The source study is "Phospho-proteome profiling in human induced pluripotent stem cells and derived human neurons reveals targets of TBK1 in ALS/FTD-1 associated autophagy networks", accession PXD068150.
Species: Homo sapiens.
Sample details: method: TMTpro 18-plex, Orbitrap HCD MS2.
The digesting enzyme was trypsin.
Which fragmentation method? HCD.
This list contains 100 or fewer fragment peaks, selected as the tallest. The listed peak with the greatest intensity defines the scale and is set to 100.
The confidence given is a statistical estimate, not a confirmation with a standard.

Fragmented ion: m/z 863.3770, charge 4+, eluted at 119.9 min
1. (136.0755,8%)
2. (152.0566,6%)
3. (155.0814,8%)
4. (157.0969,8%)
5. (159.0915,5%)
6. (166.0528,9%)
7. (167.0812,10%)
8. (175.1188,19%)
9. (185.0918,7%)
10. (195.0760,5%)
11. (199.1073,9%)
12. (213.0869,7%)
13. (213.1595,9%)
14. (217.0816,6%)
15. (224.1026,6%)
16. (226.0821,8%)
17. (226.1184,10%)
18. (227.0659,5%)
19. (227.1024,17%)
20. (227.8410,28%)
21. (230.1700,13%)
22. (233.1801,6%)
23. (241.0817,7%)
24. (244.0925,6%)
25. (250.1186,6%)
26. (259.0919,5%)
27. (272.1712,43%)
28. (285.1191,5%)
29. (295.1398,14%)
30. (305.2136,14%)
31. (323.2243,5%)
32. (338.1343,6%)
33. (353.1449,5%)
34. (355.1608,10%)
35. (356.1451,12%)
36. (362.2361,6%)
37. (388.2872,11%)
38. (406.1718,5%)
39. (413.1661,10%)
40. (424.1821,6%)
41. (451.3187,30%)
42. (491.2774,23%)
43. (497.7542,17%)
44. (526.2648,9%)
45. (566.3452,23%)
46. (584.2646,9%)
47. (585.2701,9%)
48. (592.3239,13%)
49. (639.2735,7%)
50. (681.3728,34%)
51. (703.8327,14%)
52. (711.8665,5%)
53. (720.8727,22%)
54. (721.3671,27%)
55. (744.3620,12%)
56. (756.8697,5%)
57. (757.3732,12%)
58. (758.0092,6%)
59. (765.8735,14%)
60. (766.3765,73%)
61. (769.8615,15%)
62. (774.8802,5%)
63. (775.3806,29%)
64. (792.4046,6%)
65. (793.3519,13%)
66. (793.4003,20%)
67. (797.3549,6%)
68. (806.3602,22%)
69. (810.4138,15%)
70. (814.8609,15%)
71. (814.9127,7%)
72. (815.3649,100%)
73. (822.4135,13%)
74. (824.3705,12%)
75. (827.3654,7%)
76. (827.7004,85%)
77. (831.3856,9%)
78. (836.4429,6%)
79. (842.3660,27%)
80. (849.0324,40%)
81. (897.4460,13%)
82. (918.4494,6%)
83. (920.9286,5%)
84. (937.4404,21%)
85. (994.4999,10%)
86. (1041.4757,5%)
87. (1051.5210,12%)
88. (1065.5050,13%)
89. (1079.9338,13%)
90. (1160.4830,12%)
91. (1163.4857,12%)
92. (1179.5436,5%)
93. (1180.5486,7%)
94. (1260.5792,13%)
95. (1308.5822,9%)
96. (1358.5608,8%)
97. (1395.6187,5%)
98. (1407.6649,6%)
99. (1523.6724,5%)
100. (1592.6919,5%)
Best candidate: [TMTpro]-GETETDQNESQS[Phospho]PQEPEEGPSEDDK[TMTpro] - 98%
Elemental formula: C124[13C]14H215N32[15N]4O64P; Precursor error: +0.7 ppm; Matched intensity: 27%; Cleavages seen: 19 of 24; Protein's organism: Homo sapiens; Stretches of unproven order: S12-E15, P16-E18
Annotation:
305.2136  cleaved tag
338.1343  internal EPE-H2O
355.1608  internal PQE
356.1451  internal EPE
362.2361  b1
413.1661  internal PEEG
451.3187  y1
491.2774  b2
497.7542  y6²⁺
526.2648  y7²⁺
566.3452  y2
592.3239  b3
681.3728  y3
703.8327  y10²⁺
721.3671  b4
792.4046  y4-H2O
810.4138  y4
822.4135  b5
897.4460  y5
937.4404  b6
994.4999  y6
1051.5210  y7
1065.5050  b7
1179.5436  b8
1308.5822  b9
1395.6187  b10
1523.6724  b11
1592.6919  b12-H3PO4